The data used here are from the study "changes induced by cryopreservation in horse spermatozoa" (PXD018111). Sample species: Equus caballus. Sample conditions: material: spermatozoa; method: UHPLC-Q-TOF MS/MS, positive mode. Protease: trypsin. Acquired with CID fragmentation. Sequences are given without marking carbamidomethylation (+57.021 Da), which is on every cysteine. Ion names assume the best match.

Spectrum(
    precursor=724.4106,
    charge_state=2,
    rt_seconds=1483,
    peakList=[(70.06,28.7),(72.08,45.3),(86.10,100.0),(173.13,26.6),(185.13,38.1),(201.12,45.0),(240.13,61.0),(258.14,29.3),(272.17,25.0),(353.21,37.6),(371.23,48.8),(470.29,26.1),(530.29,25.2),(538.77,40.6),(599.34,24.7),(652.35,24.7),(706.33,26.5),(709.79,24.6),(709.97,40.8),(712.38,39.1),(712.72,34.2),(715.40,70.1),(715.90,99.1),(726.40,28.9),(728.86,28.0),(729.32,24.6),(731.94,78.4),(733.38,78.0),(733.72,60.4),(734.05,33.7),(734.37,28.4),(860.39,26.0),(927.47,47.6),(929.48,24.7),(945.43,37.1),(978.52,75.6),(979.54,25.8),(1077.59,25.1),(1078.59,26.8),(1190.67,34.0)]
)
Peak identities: 978.52 (y8), 1077.59 (y9), 1190.67 (y10), 258.14 (b2), 371.23 (b3), 470.29 (b4), 599.34 (b5), 733.38 (y6-NH3), 530.29 (y9-H2O++), 240.13 (b2-H2O), 353.21 (b3-H2O), 715.40 (precursor-H2O++), 715.90 (precursor-NH3++), 173.13 (internal SL-CO), 201.12 (internal SL), 72.08 (imm(V)), 86.10 (imm(L/I)), 1078.59 (y9 13C)
Top hit: EKLVEVVFESLR, strong
Modifications: none; Molecular formula: C66H110N16O20; Precursor error: -1.1 ppm; Protein: Actin like 9 (A0A3Q2HAZ2); Location: 217-228